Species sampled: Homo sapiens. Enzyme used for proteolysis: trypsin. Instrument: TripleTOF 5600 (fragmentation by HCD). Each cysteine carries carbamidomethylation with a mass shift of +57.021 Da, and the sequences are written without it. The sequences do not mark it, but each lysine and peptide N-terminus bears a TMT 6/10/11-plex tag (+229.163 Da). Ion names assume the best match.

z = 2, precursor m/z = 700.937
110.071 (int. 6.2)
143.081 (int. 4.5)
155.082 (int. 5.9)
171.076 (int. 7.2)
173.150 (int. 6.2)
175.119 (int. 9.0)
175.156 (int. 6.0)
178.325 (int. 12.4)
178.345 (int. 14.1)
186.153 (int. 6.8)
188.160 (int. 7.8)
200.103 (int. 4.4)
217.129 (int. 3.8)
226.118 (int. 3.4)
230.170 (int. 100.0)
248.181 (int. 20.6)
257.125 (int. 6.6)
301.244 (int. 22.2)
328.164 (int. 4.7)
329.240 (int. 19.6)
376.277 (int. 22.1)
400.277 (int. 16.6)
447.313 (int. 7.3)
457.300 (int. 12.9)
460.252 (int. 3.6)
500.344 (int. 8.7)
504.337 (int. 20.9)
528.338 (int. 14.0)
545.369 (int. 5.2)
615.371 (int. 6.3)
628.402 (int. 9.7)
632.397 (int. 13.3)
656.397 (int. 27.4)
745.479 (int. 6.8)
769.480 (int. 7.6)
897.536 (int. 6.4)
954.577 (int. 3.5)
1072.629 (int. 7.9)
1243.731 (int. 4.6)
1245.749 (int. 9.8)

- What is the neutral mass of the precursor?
  1399.859 Da = 2 × (m/z − 1.00728).

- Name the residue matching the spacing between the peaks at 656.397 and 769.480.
  That is a gap of 113.083, so it matches leucine or isoleucine (L/I) (residue mass 113.084).

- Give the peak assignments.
  y1 +K = 376.28, y2 +A = 447.31, y3 +G = 504.34, y4 +Q = 632.40, y5 +I = 745.48, y9 = 1072.63, b1 +V = 329.24, b2 +A = 400.28, b3 +G = 457.30, b4 +A = 528.34, b5 +Q = 656.40, b6 +I = 769.48, b7 +Q = 897.54, y4-NH3 = 615.37, a1 = 301.24, a4 = 500.34, a5 = 628.40, internal AQ = 200.10, internal GAQ = 257.13, internal AGAQ = 328.16, intact tag = 230.17

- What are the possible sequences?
  1) VAGAQIQGAK - firm, 99%

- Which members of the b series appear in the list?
  b1, b2, b3, b4, b5, b6 and b7.

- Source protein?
  NAD(P) transhydrogenase, mitochondrial (NNT, Q13423), residues 108 to 117.

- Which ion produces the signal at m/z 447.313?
  m/z: 447.313 | Ion: y2 | Description: the last 2 residues (AK), charge 1+